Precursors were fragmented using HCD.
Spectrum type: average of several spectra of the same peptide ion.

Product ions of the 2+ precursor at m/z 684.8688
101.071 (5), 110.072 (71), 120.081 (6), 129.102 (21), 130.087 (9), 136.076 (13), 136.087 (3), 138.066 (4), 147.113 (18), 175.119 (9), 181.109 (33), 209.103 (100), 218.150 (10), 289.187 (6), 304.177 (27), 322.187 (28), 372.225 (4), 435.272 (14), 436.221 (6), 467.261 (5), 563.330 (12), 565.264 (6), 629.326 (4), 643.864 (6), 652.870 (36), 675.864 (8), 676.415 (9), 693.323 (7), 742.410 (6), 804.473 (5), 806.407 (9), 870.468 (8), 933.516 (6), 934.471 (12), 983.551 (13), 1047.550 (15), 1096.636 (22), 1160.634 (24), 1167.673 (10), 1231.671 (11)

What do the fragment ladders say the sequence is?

Charge 2+ and m/z 684.8688 put the neutral mass of the precursor at 1367.723 Da.

For the y series, read from the C-terminus and start from water plus a proton (19.018):
y1 147.113: +128.095 = K
y2 218.150: +71.037 = A
y3 289.187: +71.037 = A
y4 436.221: +147.034 = M(+15.99)
y5 565.264: +129.043 = E
y6 693.323: +128.059 = Q
y7 806.407: +113.084 = L/I
y8 934.471: +128.064 = Q
y9 1047.550: +113.079 = L/I
y10 1160.634: +113.084 = L/I
y11 1231.671: +71.037 = A
From the last y ion up to MH+: 137.06 = H

Series: b; read from: N-terminus; start: a proton (1.007):
b2 209.103: +208.096 = a gap that may be A + H (this step gives no order)
b3 322.187: +113.084 = L/I
b4 435.272: +113.085 = L/I
b5 563.330: +128.058 = Q
b6 676.415: +113.085 = L/I
b7 804.473: +128.058 = Q
b8 933.516: +129.043 = E

Spectrum assigned to HALLQIQEM[Oxidation]AAK (calc. 1367.723 Da). The ladders do not distinguish L from I.

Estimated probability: 99%
Assignments: 101.071: imm(Q) | 110.072: imm(H) | 129.102: y1-H2O | 130.087: y1-NH3 | 147.113: y1 | 181.109: a2 | 209.103: b2 | 218.150: y2 | 289.187: y3 | 304.177: b3-H2O | 322.187: b3 | 372.225: y4-CH4SO | 435.272: b4 | 436.221: y4 | 467.261: b8^2 | 563.330: b5 | 565.264: y5 | 629.326: y6-CH4SO | 652.870: prec-CH4SO^2 | 675.864: prec-H2O^2 | 676.415: b6 | 693.323: y6 | 742.410: y7-CH4SO | 804.473: b7 | 806.407: y7 | 870.468: y8-CH4SO | 933.516: b8 | 934.471: y8 | 983.551: y9-CH4SO | 1047.550: y9 | 1096.636: y10-CH4SO | 1160.634: y10 | 1167.673: y11-CH4SO | 1231.671: y11